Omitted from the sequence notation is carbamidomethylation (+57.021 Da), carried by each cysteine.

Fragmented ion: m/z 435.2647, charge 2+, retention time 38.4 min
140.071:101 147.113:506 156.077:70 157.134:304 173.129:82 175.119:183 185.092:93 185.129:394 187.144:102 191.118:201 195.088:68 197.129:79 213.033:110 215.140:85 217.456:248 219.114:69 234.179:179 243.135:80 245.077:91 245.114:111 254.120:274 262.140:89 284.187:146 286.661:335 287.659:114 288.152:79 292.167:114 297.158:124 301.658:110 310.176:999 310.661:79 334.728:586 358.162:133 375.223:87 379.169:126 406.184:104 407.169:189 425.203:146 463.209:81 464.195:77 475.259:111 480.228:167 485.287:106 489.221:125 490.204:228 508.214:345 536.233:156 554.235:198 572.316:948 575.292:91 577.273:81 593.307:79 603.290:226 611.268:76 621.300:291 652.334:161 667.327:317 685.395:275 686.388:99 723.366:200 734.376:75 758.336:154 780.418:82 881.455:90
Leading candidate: ALLPTAQR
Confidence: strong
Not ruled out: none close
PTMs: none; Elemental formula: C38H68N12O11; Monoisotopic mass: 868.5131 Da; Precursor error: +2.1 ppm; Cleavages seen: 4 of 7; Precursor neutral mass: 868.515 Da
Ions assigned: {"175.119": "y1", "475.259": "y4", "572.316": "y5", "286.661": "y5^2", "685.395": "y6", "185.129": "b2", "157.134": "a2"}

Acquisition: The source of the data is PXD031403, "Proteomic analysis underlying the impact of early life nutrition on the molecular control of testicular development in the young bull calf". The sample comes from Bos taurus. Sample details: material: testes parenchyma. The proteins underwent trypsin digestion. MS2 spectra: HCD, acquired on Q Exactive.